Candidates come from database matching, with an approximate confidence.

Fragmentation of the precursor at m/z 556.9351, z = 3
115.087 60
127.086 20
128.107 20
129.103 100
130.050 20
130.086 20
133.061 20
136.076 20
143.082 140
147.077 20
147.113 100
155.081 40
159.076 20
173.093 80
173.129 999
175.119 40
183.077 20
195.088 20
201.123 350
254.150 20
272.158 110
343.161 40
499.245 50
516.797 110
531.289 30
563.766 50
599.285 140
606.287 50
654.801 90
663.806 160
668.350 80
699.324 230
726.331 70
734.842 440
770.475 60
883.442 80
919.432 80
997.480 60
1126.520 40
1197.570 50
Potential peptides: {"SLAAEAENSQHQQQK": "99%"}
Formula: C67H109N23O27
Error: -1.7 ppm
Cleavages seen: 10 of 14
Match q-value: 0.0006
Protein: Protein 4.1 (Epb41, P48193)
Observed mass: 1667.783 Da
Peak identities:
- 115.087: internal AA-CO
- 129.103: y_1-H2O
- 130.086: y_1-NH3
- 143.082: internal AA
- 147.113: y_1
- 173.129: a_2
- 201.123: b_2
- 254.150: b_3-H2O
- 272.158: b_3
- 343.161: internal AAEA
- 499.245: y_8++
- 531.289: y_4
- 563.766: y_9++
- 599.285: y_10++
- 654.801: y_11-H2O++
- 663.806: y_11++
- 668.350: y_5
- 699.324: y_12++
- 726.331: y_13-NH3++
- 734.842: y_13++
- 883.442: y_7
- 997.480: y_8
- 1126.520: y_9
- 1197.570: y_10

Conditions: The sample was obtained from Mus musculus. Conditions of this sample: material: brain. Proteolysis was carried out with trypsin. MS/MS acquired on Q Exactive.